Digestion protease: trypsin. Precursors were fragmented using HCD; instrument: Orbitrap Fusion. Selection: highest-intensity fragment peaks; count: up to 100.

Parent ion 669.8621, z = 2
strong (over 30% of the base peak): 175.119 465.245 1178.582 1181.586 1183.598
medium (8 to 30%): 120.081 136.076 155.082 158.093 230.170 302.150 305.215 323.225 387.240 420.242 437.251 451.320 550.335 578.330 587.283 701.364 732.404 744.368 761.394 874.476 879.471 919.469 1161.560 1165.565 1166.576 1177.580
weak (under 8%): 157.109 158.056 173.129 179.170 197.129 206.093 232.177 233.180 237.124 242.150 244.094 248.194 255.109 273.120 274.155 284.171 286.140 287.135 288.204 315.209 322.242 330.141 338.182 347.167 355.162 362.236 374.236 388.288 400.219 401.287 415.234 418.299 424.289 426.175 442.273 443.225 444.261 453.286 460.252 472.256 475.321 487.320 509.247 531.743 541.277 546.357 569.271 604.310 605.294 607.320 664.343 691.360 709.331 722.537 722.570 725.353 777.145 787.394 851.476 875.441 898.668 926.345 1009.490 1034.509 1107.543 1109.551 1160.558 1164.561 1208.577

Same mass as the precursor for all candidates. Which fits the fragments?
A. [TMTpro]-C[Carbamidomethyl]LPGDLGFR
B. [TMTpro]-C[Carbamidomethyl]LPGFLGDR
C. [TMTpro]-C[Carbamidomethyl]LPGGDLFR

Chosen: B ([TMTpro]-C[Carbamidomethyl]LPGFLGDR).

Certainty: secure
Ion assignments: 175.119 -> y1; 347.167 -> y3; 460.252 -> y4; 607.320 -> y5; 664.343 -> y6; 761.394 -> y7; 874.476 -> y8; 465.245 -> b1; 578.330 -> b2; 732.404 -> b4; 879.471 -> b5; 157.109 -> y1-H2O; 158.093 -> y1-NH3; 273.120 -> y2-NH3; 330.141 -> y3-NH3; 443.225 -> y4-NH3; 744.368 -> y7-NH3; 437.251 -> a1; 550.335 -> a2; 851.476 -> a5; 286.140 -> int(LGD); 302.150 -> int(PGF); 415.234 -> int(LPGF); 472.256 -> int(PGFLG); 587.283 -> int(PGFLGD); 120.081 -> imm. F; 305.215 -> whole tag